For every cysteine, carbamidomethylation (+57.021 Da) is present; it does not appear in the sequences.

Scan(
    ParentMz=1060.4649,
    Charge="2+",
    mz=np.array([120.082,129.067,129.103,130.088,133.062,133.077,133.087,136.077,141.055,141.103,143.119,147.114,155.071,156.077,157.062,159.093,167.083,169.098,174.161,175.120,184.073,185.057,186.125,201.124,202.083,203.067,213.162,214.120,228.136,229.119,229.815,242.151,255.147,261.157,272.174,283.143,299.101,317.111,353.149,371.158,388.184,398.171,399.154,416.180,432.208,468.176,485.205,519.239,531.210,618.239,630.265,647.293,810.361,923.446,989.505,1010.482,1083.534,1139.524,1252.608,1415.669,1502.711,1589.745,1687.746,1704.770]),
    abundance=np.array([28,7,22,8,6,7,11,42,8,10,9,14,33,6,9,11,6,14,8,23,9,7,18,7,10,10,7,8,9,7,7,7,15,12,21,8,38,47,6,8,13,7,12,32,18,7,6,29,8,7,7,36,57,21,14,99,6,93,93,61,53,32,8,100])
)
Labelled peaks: y1 (175.120); y2 (272.174); y3 (432.208); y4 (519.239); y5 (647.293); y6 (810.361); y7 (923.446); y8 (1010.482); y9 (1139.524); y10 (1252.608); y11 (1415.669); y12 (1502.711); y13 (1589.745); y14 (1704.770); b2 (202.083); b3 (317.111); b4 (416.180); b5 (531.210); b6 (618.239); y2-17 (255.147); y5-17 (630.265); y14-17 (1687.746); b2-18 (184.073); b2-17 (185.057); b3-18 (299.101); b4-18 (398.171); b4-17 (399.154); a4 (388.184); int SL (201.124); int SN[Deamidated] (203.067); immonium Y (136.077)
What it could be:
1. NSN[Deamidated]VDSSYLESLYQSCPR	moderate, 75%
2. N[Deamidated]SNVDSSYLESLYQSCPR	very weak, 20%
From protein: Zinc finger CCCH-type antiviral protein 1 (ZC3HAV1, Q7Z2W4)
Residues: 630-647
Protein's organism: Homo sapiens

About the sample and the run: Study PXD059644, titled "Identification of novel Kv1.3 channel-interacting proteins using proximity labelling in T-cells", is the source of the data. Derived from Homo sapiens. Proximity-labelling proteomics to find proteins interacting with the Kv1.3 potassium channel in Jurkat T cells. TurboID was fused to the N or C terminus of Kv1.3, or to a C-terminal fusion lacking the PDZ-binding motif, and stably expressed. Biotinylated proteins (streptavidin pull-down) and whole-cell proteomes were compared with untransduced control cells (n=3 per group). Conditions of this sample: strain: Jurkat clone E6-1; material: cells; medium: RPMI-1640 with 10% FBS. Proteolysis was carried out with trypsin. Tandem mass spectra were obtained on Q Exactive. Processing: isotope clusters collapsed and converted to charge 1; other peaks left as measured.